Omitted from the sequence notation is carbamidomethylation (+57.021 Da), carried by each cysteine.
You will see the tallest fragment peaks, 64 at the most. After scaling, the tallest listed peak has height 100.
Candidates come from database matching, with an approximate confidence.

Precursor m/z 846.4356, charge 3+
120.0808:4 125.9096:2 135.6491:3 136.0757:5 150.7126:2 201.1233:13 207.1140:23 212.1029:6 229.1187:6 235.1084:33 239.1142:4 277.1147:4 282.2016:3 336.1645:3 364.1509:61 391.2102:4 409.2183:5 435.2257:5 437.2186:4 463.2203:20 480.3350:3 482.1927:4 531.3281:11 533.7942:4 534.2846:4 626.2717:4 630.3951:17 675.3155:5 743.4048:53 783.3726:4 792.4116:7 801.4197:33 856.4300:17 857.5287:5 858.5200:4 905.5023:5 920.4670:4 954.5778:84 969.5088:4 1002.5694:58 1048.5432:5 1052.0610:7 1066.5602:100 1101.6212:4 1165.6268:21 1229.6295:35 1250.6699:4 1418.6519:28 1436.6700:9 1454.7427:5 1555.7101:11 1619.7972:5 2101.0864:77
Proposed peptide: EVAHPLRDGMNESFPNLVGLVSR [high]
Modified residues: none
Mass error: -0.3 ppm
Bonds covered: 9 of 22
Protein match: Failed axon connections (LOC113495770, A0A7E5VQC0)
Residues: 277-299
Precursor neutral mass: 2536.285 Da
Residues the ladder does not order: E1-V2, A3-H4, P5-D8, G9-E12, N16-L17, G19-R23
Annotated peaks: immonium F 120.0808, a2 201.1233, b2 229.1187, ESF internal 364.1509, a4 409.2183, b4 437.2186, y5 531.3281, y6 630.3951, b12++ 675.3155, b14-H2O++ 783.3726, y15-H2O++ 801.4197, y8 857.5287, y9 954.5778, y10 1101.6212, b13-H2O 1418.6519, b13 1436.6700, y15 1619.7972, y19 2101.0864

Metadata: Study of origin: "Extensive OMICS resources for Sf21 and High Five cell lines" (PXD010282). Organisms in this study: Spodoptera frugiperda and Trichoplusia ni. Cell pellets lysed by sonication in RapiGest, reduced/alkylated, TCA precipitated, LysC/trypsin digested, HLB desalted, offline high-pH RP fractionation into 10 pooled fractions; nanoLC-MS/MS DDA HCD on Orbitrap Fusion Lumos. Sample conditions: strain: High Five; material: cells; extract: tryptic peptides, high pH reversed-phase prefractionated; method: MaxQuant Andromeda peak list, HCD FTMS. The digestion used trypsin. The peak lists were processed by MaxQuant, which moves fragments of known charge to their 1+ m/z.